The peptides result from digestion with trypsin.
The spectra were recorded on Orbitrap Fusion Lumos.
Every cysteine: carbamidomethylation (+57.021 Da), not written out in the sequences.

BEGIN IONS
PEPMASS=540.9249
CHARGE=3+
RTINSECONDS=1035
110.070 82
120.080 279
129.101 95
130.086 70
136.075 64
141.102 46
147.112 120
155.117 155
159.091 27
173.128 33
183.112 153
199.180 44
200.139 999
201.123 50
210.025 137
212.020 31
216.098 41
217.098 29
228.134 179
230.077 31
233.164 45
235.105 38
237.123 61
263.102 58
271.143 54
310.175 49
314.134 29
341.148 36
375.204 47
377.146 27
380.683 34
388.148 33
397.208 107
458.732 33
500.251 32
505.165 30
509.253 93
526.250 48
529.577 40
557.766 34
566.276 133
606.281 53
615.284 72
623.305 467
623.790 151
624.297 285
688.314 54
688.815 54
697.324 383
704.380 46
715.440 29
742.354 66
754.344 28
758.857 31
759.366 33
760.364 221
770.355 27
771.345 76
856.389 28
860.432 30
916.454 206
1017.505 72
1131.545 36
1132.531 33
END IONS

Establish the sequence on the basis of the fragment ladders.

The precursor's neutral mass is 1619.753 Da, given m/z 540.9249 and charge 3+.

y series, read from the C-terminus, beginning at water plus a proton (19.018):
y1 147.112: +128.094 = K
y2 310.175: +163.063 = Y
y3 397.208: +87.033 = S
y4 526.250: +129.042 = E
y5 623.305: +97.055 = P
y6 760.364: +137.059 = H
y(n) 916.454: +156.090 = a gap that may be R, or G + V (this step gives no order)
y(n) 1017.505: +101.051 = T
y(n) 1131.545: +114.040 = N
The whole peptide (MH+) lies 489.22 above the last y ion, matching a stretch that the mass alone does not identify

b ladder from the N-terminus, baseline proton = 1.007:
b2 228.134: +227.127 = a gap that may be A + R, or L/I + N, or Q + V (this step gives no order)
b3 375.204: +147.070 = F

Between the cleavages of b 375.204 and y 1131.545, by the precursor mass: 115.02 = D

These steps get as far as [227.127]FDNT[156.090]HPESYK, leaving the gaps open.

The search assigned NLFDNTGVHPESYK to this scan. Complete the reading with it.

227.127 Da is NL, whose residues add up to 227.127.
156.090 Da is GV, whose residues add up to 156.090.
Calculated mass 1619.758 Da; observed 1619.753 Da.

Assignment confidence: 99%
Fragment ions: 110.070 [immonium H]; 120.080 [immonium F]; 129.101 [y1-H2O]; 130.086 [y1-NH3]; 136.075 [immonium Y]; 147.112 [y1]; 200.139 [a2]; 216.098 [int. NT]; 228.134 [b2]; 230.077 [int. DN]; 263.102 [int. FD]; 310.175 [y2]; 314.134 [int. PES]; 375.204 [b3]; 377.146 [int. FDN]; 380.683 [y6++]; 388.148 [int. DNTG]; 397.208 [y3]; 458.732 [y8++]; 500.251 [y9-H2O++]; 509.253 [y9++]; 526.250 [y4]; 557.766 [y10-NH3++]; 566.276 [y10++]; 606.281 [y5-NH3]; 615.284 [y11-NH3++]; 623.305 [y5]; 623.790 [y11++]; 688.314 [y12-H2O++]; 688.815 [y12-NH3++]; 697.324 [y12++]; 742.354 [y6-H2O]; 760.364 [y6]; 916.454 [y8]; 1017.505 [y9]; 1131.545 [y10]